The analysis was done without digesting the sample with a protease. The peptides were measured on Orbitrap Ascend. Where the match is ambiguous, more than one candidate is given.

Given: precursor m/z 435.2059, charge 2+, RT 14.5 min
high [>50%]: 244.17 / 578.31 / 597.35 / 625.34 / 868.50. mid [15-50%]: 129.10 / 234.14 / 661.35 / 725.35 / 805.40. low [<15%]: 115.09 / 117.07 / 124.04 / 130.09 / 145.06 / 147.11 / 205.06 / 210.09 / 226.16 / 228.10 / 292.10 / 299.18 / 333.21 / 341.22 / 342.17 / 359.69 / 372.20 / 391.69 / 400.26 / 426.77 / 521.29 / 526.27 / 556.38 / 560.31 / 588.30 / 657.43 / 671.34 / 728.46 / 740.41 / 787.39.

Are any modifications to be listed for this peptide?
Yes, the peptide carries oxidation on M3.

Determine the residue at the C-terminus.
Lysine, K.

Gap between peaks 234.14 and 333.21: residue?
Subtraction gives 99.07, which matches the residue mass of valine (V) (99.07).

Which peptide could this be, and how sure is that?
SGM[+15.9949]GSTVSK
Estimated confidence: 0.99

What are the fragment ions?
a2+	117.07
y1-H2O+	129.10
y1-NH3+	130.09
b2+	145.06
y1+	147.11
b3-CH4SO+	228.10
y2+	234.14
b3+	292.10
y3+	333.21
y8-CH4SO++	359.69
y8++	391.69
y5+	521.29
y6-H2O+	560.31
y6+	578.31
y7-CH4SO+	661.35
y7+	725.35

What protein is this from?
Replication protein A 70 kDa DNA-binding subunit (RPA1, P27694), residues 149 to 157.

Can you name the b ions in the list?
b2 and b3.